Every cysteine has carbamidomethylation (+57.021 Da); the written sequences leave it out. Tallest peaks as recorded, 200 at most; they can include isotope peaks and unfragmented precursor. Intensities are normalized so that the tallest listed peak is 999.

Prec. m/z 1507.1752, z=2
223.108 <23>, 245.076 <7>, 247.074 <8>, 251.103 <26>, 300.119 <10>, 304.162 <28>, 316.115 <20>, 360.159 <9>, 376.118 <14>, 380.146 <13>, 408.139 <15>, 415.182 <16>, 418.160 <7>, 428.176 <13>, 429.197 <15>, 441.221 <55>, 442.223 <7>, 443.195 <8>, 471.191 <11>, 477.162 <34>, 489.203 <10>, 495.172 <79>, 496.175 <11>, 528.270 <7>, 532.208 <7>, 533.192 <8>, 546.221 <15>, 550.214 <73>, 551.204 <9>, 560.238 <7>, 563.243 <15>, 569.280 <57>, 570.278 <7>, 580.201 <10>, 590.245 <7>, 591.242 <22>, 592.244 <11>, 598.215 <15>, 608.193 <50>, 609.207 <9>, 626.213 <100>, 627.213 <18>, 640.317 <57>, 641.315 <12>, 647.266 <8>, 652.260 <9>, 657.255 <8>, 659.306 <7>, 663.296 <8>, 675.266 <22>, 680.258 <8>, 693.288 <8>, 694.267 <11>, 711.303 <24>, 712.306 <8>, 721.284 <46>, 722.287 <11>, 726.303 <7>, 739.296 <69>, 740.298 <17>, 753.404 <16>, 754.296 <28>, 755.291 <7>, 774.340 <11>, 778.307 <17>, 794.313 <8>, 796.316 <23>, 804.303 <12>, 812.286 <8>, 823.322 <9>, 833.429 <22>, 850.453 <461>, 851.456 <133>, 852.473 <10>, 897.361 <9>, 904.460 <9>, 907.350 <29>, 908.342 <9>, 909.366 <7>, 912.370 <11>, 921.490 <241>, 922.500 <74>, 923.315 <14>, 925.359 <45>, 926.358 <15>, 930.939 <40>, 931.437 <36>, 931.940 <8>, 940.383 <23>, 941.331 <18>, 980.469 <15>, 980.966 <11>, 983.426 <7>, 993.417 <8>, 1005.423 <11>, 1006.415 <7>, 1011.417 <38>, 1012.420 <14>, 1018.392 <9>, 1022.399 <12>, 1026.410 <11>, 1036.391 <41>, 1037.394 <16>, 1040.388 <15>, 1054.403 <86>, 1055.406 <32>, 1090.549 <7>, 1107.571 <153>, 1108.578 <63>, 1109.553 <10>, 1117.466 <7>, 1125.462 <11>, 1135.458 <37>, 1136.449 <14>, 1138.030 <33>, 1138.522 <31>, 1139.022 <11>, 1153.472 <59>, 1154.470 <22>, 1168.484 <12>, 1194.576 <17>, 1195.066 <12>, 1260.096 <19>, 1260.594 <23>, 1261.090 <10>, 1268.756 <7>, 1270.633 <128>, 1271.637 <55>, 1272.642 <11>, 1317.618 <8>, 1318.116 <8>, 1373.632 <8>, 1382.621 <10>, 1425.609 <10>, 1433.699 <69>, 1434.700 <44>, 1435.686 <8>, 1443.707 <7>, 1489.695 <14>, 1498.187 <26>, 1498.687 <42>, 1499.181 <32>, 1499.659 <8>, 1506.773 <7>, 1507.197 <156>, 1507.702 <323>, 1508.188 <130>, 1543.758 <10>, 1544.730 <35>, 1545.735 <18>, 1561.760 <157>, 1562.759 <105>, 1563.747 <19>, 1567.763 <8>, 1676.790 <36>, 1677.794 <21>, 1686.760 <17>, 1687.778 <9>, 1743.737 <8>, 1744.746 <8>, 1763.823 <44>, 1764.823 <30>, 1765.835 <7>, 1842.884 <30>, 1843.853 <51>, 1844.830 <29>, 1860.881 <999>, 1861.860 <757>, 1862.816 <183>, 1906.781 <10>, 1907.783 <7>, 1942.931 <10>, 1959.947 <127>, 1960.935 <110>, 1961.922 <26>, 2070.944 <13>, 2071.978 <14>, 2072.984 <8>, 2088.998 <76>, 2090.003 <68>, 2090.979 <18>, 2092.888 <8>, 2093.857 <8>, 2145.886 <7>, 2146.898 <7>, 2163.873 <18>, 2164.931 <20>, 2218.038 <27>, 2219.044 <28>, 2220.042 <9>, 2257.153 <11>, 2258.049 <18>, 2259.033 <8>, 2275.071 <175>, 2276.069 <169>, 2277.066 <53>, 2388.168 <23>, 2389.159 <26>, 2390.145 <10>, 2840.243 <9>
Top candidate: SYEDMIGEEVPSDQYYWAPLAQHER
Probability: 0.99
Modifications: none; Formula: C134H189N33O45S; Calculated monoisotopic mass: 3012.3236 Da; Precursor mass error: +4.1 ppm; Bonds covered: 22 of 24; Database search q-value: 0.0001; Protein: Catenin delta-1 (CTNND1, O60716); Residues: 320-344; Taxon: Homo sapiens; Measured neutral mass: 3012.336 Da; Residues whose order the peaks leave open: S1-Y2, E24-R25
Annotated peaks:
304.162	y2 +ER
441.221	y3 +H
569.280	y4 +Q
640.317	y5 +A
753.404	y6 +L
850.453	y7 +P
921.490	y8 +A
1107.571	y9 +W
1270.633	y10 +Y
1433.699	y11 +Y
1561.760	y12 +Q
1676.790	y13 +D
1763.823	y14 +S
1860.881	y15 +P
930.939	y15^2+
1959.947	y16 +V
980.469	y16^2+
2088.998	y17 +E
2218.038	y18 +E
2275.071	y19 +G
1138.030	y19^2+
2388.168	y20 +I
1194.576	y20^2+
1260.096	y21^2+ +M
1317.618	y22^2+ +D
251.103	b2 +SY
380.146	b3 +E
495.172	b4 +D
626.213	b5 +M
739.296	b6 +I
796.316	b7 +G
925.359	b8 +E
1054.403	b9 +E
1153.472	b10 +V
1743.737	b15
1906.781	b16 +Y
2092.888	b17 +W
2163.873	b18 +A
833.429	y7-NH3
904.460	y8-NH3
1090.549	y9-NH3
1543.758	y12-H2O
1544.730	y12-NH3
1842.884	y15-H2O
1843.853	y15-NH3
1942.931	y16-NH3
2070.944	y17-H2O
2071.978	y17-NH3
2258.049	y19-NH3
1373.632	y23-NH3^2+
477.162	b4-H2O
608.193	b5-H2O
721.284	b6-H2O
778.307	b7-H2O
907.350	b8-H2O
1036.391	b9-H2O
1135.458	b10-H2O
2145.886	b18-H2O
223.108	a2
598.215	a5
711.303	a6
1026.410	a9
1498.187	precursor-H2O^2+
245.076	int. ED
247.074	int. DM
300.119	int. PSD
316.115	int. GEE
360.159	int. DMI
376.118	int. EDM
408.139	int. YED
415.182	int. GEEV
428.176	int. PSDQ
429.197	int. IGEE
489.203	int. EDMI
591.242	int. PSDQY
442.223	y3 isotope
496.175	b4 isotope
570.278	y4 isotope
592.244	int. PSDQY isotope
627.213	b5 isotope
641.315	y5 isotope
712.306	a6 isotope
722.287	b6-H2O isotope
740.298	b6 isotope
851.456	y7 isotope
922.500	y8 isotope
926.358	b8 isotope
931.437	y15^2+ isotope
931.940	y15^2+ 2nd isotope
980.966	y16^2+ isotope
1037.394	b9-H2O isotope
1055.406	b9 isotope
1108.578	y9 isotope
1138.522	y19^2+ isotope
1139.022	y19^2+ 2nd isotope
1154.470	b10 isotope
1260.594	y21^2+ isotope
1261.090	y21^2+ 2nd isotope
1271.637	y10 isotope
1272.642	y10 2nd isotope
1318.116	y22^2+ isotope
1434.700	y11 isotope
1498.687	precursor-H2O^2+ isotope
1499.181	precursor-H2O^2+ 2nd isotope
1545.735	y12-NH3 isotope
1562.759	y12 isotope
1677.794	y13 isotope
1744.746	b15 isotope
1764.823	y14 isotope
1765.835	y14 2nd isotope
1907.783	b16 isotope
1960.935	y16 isotope
1961.922	y16 2nd isotope
2072.984	y17-NH3 isotope
2090.003	y17 isotope
2146.898	b18-H2O isotope
2219.044	y18 isotope
2220.042	y18 2nd isotope
2276.069	y19 isotope
2277.066	y19 2nd isotope
2389.159	y20 isotope
2390.145	y20 2nd isotope

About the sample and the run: Origin (species): Homo sapiens. Recorded for this sample: material: cells; extract: anti-Flag immunoprecipitation. Enzymatic digestion was performed using trypsin. The instrument in this experiment was Q Exactive HF; ions were fragmented by HCD.